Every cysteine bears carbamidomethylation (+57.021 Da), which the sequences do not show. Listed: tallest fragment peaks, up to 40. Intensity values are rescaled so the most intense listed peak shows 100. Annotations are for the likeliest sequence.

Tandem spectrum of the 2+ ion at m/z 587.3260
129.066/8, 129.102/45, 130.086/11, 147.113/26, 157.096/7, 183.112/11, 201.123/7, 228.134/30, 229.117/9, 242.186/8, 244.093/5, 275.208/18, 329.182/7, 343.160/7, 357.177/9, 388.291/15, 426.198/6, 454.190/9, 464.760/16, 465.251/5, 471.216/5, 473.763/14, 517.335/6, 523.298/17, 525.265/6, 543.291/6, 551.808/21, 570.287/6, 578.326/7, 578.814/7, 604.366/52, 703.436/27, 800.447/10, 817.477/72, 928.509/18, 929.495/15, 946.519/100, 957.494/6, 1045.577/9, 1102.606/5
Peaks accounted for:
147.113,y1 +K
275.208,y2 +K
388.291,y3 +L
517.335,y4 +E
604.366,y5 +S
703.436,y6 +V
817.477,y7 +N
946.519,y8 +E
473.763,y8²⁺
523.298,y9²⁺ +V
1102.606,y10 +G
551.808,y10²⁺
129.066,b2 +AG
228.134,b3 +V
357.177,b4 +E
471.216,b5 +N
570.287,b6 +V
129.102,y1-H2O
130.086,y1-NH3
800.447,y7-NH3
928.509,y8-H2O
929.495,y8-NH3
464.760,y8-H2O²⁺
465.251,y8-NH3²⁺
543.291,y10-NH3²⁺
454.190,b5-NH3
329.182,a4
578.326,parent-H2O²⁺
578.814,parent-NH3²⁺
157.096,int GV
201.123,int VE-CO
229.117,int VE
242.186,int LK
244.093,int EN
343.160,int VEN
Possible identities:
#1 AGVENVSELKK 0.99
Monoisotopic mass: 1172.6401 Da
Mass error: -2.3 ppm
Share of listed intensity explained: 94%
Bonds covered: 10 of 10
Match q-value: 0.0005
Organism: Mus musculus
Cleavage: one end was not made by the enzyme
Order not shown by the fragments: none

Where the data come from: The study covers Homo sapiens and Mus musculus. Experimental condition: strain: C57BL/6; material: cerebellum; genotype: wild type; extract: whole tissue lysate (8 M urea); method: Orbitrap Exploris 480. Digestion protease: trypsin. Precursor fragmentation: HCD.